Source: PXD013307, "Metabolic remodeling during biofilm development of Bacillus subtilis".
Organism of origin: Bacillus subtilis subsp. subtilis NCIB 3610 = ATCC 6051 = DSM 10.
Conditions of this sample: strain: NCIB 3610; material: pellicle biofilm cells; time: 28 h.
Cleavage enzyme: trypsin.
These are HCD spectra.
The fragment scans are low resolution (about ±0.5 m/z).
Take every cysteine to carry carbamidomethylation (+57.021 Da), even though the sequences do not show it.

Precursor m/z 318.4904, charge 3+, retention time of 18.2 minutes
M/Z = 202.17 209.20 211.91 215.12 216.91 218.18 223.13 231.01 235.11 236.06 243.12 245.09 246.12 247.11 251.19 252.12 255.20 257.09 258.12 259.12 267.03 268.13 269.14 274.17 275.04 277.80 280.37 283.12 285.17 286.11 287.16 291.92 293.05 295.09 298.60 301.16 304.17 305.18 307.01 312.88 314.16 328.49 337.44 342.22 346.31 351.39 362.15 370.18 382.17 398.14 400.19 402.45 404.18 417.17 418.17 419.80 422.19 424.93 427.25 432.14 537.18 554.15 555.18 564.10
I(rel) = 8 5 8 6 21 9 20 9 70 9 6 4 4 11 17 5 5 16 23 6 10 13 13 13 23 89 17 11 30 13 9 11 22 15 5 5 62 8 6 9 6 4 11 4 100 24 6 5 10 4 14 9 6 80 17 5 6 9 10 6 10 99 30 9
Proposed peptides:
1) DFHHIER	95%
PTMs: none
Theoretical neutral mass: 952.4515 Da
Precursor mass error: -2.2 ppm
Share of listed intensity explained: 51%
Bonds covered: 5 of 6
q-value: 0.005
Protein: Benzil reductase ((S)-benzoin forming) (yueD, O32099)
Location: 197-203
Neutral mass: 952.449 Da
Ions assigned:
* 304.17 = y2 +ER
* 417.17 = y3 +I
* 554.15 = y4 +H
* 277.80 = y4^2
* 346.31 = y5^2 +H
* 419.80 = y6^2 +F
* 537.18 = b4
* 245.09 = b2-H2O
* 235.11 = a2
* 400.19 = b3 or y3-NH3
* 418.17 = y3 isotope
* 555.18 = y4 isotope